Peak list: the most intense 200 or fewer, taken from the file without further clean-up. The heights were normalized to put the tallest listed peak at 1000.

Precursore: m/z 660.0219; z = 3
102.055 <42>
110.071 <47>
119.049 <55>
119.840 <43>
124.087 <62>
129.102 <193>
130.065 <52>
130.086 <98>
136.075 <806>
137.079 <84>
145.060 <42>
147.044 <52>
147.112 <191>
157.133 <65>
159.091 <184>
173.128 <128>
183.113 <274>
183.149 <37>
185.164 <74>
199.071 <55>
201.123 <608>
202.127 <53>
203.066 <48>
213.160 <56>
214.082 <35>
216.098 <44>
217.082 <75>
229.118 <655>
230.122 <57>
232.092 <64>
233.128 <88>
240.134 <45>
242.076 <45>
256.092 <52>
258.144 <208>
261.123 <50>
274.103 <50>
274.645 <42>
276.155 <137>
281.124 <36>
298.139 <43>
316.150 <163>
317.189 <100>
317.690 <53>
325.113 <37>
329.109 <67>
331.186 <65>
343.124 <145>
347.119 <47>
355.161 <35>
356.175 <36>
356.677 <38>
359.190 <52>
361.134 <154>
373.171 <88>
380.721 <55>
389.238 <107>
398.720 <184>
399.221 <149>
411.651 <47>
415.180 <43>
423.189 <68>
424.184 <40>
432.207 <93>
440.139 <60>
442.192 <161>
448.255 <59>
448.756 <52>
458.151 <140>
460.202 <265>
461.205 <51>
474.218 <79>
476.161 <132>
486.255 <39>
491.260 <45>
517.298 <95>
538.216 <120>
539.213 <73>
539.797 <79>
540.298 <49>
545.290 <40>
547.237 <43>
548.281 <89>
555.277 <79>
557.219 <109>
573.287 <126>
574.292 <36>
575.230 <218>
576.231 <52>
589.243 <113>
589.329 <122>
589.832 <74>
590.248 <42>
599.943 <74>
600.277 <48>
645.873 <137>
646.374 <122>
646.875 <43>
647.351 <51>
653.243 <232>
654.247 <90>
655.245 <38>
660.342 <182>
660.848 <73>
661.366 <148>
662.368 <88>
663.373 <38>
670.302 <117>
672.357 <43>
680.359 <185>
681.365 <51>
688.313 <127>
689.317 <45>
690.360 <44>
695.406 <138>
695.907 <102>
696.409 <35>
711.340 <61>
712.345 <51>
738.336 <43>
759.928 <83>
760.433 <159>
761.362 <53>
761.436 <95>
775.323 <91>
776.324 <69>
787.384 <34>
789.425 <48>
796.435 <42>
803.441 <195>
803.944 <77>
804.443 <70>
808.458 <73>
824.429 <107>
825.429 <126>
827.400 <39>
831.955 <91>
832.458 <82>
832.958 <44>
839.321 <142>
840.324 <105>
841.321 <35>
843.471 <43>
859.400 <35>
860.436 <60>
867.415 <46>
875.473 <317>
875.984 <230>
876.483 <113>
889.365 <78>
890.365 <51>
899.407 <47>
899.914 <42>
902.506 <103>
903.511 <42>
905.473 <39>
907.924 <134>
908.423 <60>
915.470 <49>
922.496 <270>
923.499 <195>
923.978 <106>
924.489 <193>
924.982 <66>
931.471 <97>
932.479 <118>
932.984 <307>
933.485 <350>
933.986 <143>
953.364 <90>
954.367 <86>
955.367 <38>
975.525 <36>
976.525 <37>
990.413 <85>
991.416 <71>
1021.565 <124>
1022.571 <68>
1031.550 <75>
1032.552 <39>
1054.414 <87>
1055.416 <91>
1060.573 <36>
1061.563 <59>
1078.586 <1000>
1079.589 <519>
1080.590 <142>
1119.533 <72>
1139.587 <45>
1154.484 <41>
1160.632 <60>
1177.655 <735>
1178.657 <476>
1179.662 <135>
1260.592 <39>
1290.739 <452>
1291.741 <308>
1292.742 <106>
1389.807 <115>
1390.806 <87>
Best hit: IDSGSEVIVGVNKYQLEK
Estimated probability: 99%
PTMs: none
Molecular formula: C87H144N22O30
Calculated monoisotopic mass: 1977.0419 Da
Mass error: +1.0 ppm
Matched intensity: 60%
Bond coverage: 17 of 17
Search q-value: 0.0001
Observed mass: 1977.044 Da
Stretches of unproven order: none
Fragment assignments: 102.055 [imm(E)], 129.102 [y1-H2O], 130.086 [y1-NH3], 136.075 [imm(Y)], 137.079 [imm(Y) 13C], 145.060 [int. SG], 147.112 [y1], 185.164 [int. VI-CO], 199.071 [int. SE-H2O], 201.123 [a2], 202.127 [a2 13C], 203.066 [int. DS], 213.160 [int. VI], 214.082 [int. SGS-H2O], 217.082 [int. SE], 229.118 [b2], 230.122 [b2 13C], 232.092 [int. SGS], 256.092 [int. GSE-H2O], 258.144 [y2-H2O], 274.103 [int. GSE], 276.155 [y2], 298.139 [b3-H2O], 316.150 [b3], 347.119 [int. DSGS], 355.161 [b4-H2O], 361.134 [int. SGSE], 373.171 [b4], 389.238 [y3], 432.207 [a5], 442.192 [b5-H2O], 460.202 [b5], 461.205 [b5 13C], 517.298 [y4], 539.797 [y9(2+)], 540.298 [y9(2+) 13C], 589.243 [b6], 589.329 [y10(2+)], 589.832 [y10(2+) 13C], 590.248 [b6 13C], 645.873 [y11(2+)], 646.374 [y11(2+) 13C], 646.875 [y11(2+) 13C2], 670.302 [b7-H2O], 680.359 [y5], 681.365 [y5 13C], 688.313 [b7], 689.317 [b7 13C], 695.406 [y12(2+)], 695.907 [y12(2+) 13C], 696.409 [y12(2+) 13C2], 759.928 [y13(2+)], 803.441 [y14(2+)], 803.944 [y14(2+) 13C], 804.443 [y14(2+) 13C2], 808.458 [y6], 831.955 [y15(2+)], 832.458 [y15(2+) 13C], 832.958 [y15(2+) 13C2], 875.473 [y16(2+)], 905.473 [y7-NH3], 922.496 [y7], 923.499 [y7 13C], 923.978 [y17-H2O(2+)], 932.984 [y17(2+)], 933.485 [y17(2+) 13C], 933.986 [y17(2+) 13C2], 1021.565 [y8], 1022.571 [y8 13C], 1060.573 [y9-H2O], 1061.563 [y9-NH3], 1078.586 [y9], 1079.589 [y9 13C], 1080.590 [y9 13C2], 1160.632 [y10-NH3], 1177.655 [y10], 1178.657 [y10 13C], 1179.662 [y10 13C2], 1290.739 [y11], 1291.741 [y11 13C], 1292.742 [y11 13C2], 1389.807 [y12], 1390.806 [y12 13C]

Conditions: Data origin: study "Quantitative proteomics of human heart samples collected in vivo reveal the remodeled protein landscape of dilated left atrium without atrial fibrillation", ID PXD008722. The biological material was derived from Homo sapiens. Recorded for this sample: material: right atrium biopsy; clinical group: mitral valve regurgitation; fraction: 12. Digestion protease: trypsin. Instrument: Q Exactive (fragmentation by HCD).